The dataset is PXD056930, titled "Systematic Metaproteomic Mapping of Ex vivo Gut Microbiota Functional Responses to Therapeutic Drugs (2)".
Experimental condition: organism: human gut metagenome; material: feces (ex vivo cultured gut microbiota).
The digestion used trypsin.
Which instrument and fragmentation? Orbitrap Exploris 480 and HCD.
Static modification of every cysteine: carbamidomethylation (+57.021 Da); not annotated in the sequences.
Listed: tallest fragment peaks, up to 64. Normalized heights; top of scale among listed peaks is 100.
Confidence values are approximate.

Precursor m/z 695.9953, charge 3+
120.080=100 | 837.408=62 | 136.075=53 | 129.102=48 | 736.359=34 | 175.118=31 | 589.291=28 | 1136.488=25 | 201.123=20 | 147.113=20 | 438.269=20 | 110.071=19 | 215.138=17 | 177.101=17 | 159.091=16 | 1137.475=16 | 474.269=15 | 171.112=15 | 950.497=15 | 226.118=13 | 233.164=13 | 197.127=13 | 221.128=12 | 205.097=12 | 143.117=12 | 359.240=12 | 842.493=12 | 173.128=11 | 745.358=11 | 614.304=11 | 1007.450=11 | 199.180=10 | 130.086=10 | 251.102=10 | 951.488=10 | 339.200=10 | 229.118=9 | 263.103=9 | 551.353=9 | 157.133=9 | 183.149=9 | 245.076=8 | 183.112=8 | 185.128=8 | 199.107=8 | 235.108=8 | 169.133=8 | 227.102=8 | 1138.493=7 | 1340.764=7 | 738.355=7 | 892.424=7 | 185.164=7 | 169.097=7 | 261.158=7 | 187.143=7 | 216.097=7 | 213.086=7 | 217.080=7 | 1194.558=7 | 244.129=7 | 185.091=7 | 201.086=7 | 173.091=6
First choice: KDPTATMFDEITFDDALR
Conf.: 99%
Mass error: -4.0 ppm
Precursor neutral mass: 2084.964 Da
Order not fixed by the main ion series: K1-D2, P3-T6, A16-L17
Matched peaks:
120.080,F immonium
157.133,internal-AL-CO
171.112,internal-PT-CO
173.091,internal-TA
175.118,y1
185.091,internal-DP-CO
185.128,internal-AL
187.143,internal-IT-CO
197.127,internal-IT-H2O
199.107,internal-PT
213.086,internal-DP
215.138,internal-IT
217.080,internal-DE-CO
226.118,b2-H2O
227.102,b2-NH3
235.108,internal-FD-CO
244.129,b2
245.076,internal-DE
263.103,internal-FD
359.240,y3
474.269,y4
589.291,y5
614.304,b6
736.359,y6
745.358,b7
837.408,y7
892.424,b8
950.497,y8
1007.450,b9
1136.488,b10
1194.558,y10